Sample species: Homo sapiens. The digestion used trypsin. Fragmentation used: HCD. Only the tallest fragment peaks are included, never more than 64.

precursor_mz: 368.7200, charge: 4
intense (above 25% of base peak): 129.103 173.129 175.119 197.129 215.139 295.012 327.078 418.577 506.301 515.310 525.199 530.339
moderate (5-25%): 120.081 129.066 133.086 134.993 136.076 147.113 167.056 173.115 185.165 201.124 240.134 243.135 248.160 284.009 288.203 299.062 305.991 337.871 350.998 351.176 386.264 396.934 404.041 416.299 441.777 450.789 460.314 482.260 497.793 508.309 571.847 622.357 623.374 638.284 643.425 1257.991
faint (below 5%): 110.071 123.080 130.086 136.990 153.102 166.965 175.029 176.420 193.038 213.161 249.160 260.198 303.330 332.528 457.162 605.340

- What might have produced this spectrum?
  SLEIEEKINKIR, probability 0.90

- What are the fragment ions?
  175.119 is y1, 288.203 is y2, 416.299 is y3, 530.339 is y4, 643.425 is y5, 386.264 is y6^2, 450.789 is y7^2, 515.310 is y8^2, 571.847 is y9^2, 201.124 is b2, 441.777 is y7-H2O^2, 506.301 is y8-H2O^2, 173.129 is a2

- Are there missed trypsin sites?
  Yes, 2; the enzyme did not cut after K7 and K10.

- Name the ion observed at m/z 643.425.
  m/z: 643.425 | Ion: y5 | Description: the last 5 residues (INKIR), charge 1+